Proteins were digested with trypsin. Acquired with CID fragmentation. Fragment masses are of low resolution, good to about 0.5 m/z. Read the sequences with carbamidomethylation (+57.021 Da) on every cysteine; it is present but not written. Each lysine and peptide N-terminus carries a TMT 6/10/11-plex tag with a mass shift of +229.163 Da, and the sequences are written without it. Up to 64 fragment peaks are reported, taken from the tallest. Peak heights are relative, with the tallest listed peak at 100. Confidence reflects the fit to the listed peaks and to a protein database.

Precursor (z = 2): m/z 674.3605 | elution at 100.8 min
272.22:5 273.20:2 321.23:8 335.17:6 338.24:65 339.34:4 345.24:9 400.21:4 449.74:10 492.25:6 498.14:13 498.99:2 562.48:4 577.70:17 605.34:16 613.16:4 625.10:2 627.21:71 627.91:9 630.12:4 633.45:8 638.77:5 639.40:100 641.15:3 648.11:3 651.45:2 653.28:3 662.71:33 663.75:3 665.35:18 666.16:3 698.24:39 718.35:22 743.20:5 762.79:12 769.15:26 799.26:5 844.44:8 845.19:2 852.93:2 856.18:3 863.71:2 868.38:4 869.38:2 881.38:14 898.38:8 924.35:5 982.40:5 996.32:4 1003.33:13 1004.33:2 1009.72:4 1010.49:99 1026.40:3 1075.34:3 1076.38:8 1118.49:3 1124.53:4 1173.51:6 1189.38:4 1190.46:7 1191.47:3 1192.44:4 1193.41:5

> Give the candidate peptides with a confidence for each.
DFLIYEYR [almost certain]

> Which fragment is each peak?
- y2-NH3, 321.23
- y2, 338.24
- b1, 345.24
- b2, 492.25
- b3, 605.34
- y4-NH3, 613.16
- y4, 630.12
- precursor-H2O^2, 665.35
- b4, 718.35
- y5, 743.20
- b5, 881.38
- y7, 1003.33
- y7 iso1, 1004.33
- b6, 1010.49
- b7, 1173.51

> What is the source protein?
Sodium channel regulatory subunit beta-3 (Scn3b, Q8BHK2), residues 71 to 78.

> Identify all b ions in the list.
b1, b2, b3, b4, b5, b6 and b7.

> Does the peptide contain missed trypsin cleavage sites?
None were missed.